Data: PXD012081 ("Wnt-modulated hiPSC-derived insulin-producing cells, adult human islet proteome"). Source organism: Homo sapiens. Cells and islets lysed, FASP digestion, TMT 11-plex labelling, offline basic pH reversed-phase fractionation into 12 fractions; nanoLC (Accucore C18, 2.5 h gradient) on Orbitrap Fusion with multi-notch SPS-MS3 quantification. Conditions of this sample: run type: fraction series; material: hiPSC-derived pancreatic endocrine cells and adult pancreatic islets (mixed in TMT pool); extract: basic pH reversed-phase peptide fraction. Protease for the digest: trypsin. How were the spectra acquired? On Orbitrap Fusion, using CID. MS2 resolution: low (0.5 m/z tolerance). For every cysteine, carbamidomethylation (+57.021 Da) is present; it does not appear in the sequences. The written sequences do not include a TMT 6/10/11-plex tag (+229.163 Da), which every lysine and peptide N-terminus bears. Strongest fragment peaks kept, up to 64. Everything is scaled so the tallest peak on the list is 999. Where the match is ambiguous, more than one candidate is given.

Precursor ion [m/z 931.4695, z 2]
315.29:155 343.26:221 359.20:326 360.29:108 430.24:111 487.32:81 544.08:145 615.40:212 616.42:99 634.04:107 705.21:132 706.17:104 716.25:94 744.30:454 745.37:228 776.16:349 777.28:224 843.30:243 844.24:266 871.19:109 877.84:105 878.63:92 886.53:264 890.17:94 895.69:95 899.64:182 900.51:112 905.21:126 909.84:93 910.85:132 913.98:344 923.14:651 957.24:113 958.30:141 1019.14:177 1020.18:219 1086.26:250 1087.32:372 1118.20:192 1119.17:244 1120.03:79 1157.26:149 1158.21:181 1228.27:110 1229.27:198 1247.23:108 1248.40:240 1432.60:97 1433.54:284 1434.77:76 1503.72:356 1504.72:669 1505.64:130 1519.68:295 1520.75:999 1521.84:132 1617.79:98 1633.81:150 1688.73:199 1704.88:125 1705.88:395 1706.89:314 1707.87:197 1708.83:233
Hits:
#1 ISGQEVNEAACDIAR (confidence 99%)
Calculated monoisotopic mass: 1860.9203 Da
Matched intensity: 30%
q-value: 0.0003
Species: Homo sapiens
Observed mass: 1860.924 Da
Order taken from the database: C11-D12, I13-R15
Fragment ions: y3 at 359.20; y5 at 634.04; y6 at 705.21; y7 at 776.16; y8 at 905.21; y13 at 1432.60; y14 at 1519.68; b1 at 343.26; b2 at 430.24; b3 at 487.32; b4 at 615.40; b5 at 744.30; b6 at 843.30; b12 at 1503.72; a1 at 315.29; a5 at 716.25; y3 isotope at 360.29; b4 isotope at 616.42; b5 isotope at 745.37; y7 isotope at 777.28